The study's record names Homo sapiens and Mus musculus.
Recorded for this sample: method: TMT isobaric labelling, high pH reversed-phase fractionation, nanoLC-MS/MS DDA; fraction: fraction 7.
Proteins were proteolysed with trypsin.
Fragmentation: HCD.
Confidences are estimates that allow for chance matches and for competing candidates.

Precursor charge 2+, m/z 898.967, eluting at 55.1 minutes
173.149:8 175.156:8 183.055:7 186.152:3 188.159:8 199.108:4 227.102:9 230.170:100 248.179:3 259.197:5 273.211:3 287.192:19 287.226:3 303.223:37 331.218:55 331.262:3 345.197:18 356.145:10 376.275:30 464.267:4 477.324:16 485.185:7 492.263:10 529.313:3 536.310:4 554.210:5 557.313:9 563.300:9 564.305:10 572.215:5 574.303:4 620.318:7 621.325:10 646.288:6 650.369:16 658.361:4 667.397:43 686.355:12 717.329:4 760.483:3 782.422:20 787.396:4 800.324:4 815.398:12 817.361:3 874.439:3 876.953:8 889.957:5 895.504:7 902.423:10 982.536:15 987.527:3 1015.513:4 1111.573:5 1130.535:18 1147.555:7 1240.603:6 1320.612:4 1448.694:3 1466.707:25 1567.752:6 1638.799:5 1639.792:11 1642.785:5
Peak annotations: 230.170 cleaved tag; 331.218 b1; 667.397 y3; 303.223 a1; 376.275 y1; 1466.707 y10; 782.422 y4; 1130.535 b8; 650.369 y3-NH3; 477.324 y2; 982.536 y6; 686.355 b4; 815.398 b5; 902.423 b6; 356.145 internal PEE; 557.313 b3; 227.102 internal PE; 895.504 y5; 485.185 internal PEEE; 1111.573 y7; 889.957 precursor-H2O++; 572.215 internal PEEES; 787.396 a5; 1015.513 b7; 199.108 internal PE-CO; 658.361 a4; 1320.612 b9; 1448.694 y10-H2O; 874.439 a6; 529.313 a3
Best candidate: (tmt)-TPEEESIDW(kyn)TK(tmt)
Est. probability: 90%
Competing matches: none
Mods: a TMT 6/10/11-plex tag on the N-terminus, oxidation to kynurenine on W9 and a TMT 6/10/11-plex tag on K11 | Formula: C73[13C]8H127N15[15N]2O28 | Intensity explained: 69% | Cleavages seen: 9 of 10 | Protein match: Vesicular integral-membrane protein VIP36 (Lman2, Q9DBH5) | Residues: 283-293 | Species: Mus musculus | Order not shown by the fragments: P2-E3